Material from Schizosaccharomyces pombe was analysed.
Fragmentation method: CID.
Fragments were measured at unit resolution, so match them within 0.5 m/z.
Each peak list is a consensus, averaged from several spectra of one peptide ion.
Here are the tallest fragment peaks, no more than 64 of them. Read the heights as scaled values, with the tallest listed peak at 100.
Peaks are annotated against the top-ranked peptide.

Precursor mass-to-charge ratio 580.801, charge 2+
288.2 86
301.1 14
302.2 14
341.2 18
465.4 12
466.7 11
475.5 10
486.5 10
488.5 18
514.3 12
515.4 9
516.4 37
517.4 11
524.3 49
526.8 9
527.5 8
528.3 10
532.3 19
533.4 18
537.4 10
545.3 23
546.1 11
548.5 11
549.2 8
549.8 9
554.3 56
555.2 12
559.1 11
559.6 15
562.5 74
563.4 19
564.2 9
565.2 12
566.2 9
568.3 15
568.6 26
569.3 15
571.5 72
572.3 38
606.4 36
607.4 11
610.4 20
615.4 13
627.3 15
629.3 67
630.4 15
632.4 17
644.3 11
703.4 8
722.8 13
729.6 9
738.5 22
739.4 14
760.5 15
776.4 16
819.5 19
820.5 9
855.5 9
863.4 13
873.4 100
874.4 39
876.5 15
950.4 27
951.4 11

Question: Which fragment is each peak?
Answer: y2 at 288.2; b5-18 or y4-18 at 514.3; y9^2 at 524.3; y4 or b5 at 532.3; precursor-18^2 at 571.5; y5 at 629.3; y5 isotope at 630.4; y6 at 776.4; y7 at 863.4; b8 at 873.4; b8 isotope at 874.4; y8 at 950.4; y8 isotope at 951.4

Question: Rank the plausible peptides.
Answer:
1. LPSSFPEDLR, 99%

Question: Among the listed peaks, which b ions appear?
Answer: b8.